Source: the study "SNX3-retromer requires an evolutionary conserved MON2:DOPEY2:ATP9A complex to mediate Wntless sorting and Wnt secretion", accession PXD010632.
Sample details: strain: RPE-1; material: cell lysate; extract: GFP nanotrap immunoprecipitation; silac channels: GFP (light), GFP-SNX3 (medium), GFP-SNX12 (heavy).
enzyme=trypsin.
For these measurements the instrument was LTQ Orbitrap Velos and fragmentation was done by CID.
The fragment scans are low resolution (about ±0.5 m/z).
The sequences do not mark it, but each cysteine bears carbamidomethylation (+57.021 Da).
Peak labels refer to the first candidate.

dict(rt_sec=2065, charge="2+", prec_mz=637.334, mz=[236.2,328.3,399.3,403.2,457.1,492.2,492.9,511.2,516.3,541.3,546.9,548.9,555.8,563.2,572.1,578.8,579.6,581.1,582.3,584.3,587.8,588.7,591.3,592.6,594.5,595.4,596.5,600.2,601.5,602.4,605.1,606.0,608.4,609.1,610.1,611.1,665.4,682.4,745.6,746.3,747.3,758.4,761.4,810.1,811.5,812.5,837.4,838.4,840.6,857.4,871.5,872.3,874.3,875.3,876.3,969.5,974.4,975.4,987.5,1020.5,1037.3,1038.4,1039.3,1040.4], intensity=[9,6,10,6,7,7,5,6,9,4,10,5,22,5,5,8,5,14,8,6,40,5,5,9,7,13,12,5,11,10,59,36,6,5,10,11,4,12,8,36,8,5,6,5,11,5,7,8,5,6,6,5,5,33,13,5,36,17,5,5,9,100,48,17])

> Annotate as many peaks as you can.
y3 +AM[Oxidation]R[Label:13C(6)15N(4)]: 403.2
y4 +L: 516.3
y6 +TE: 746.3
y7 +E: 875.3
y8 +Y: 1038.4
y9(2+) +K[Label:13C(6)15N(2)]: 587.8
b2 +VK[Label:13C(6)15N(2)]: 236.2
b3 +Y: 399.3
b6 +ETE: 758.4
b7 +L: 871.5
y7-H2O: 857.4
y8-H2O: 1020.5
b4-NH3: 511.2
y6 iso1: 747.3
y7 iso1: 876.3
y8 iso1: 1039.3

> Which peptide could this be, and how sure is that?
VK[Label:13C(6)15N(2)]YETELAM[Oxidation]R[Label:13C(6)15N(4)]
Match confidence: confident, 99%

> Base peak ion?
Peak m/z 1038.4 -> y8: the last 8 residues (YETELAMR), charge 1+.

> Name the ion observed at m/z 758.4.
m/z: 758.4 | Ion: b6 | Description: the first 6 residues (VKYETE), charge 1+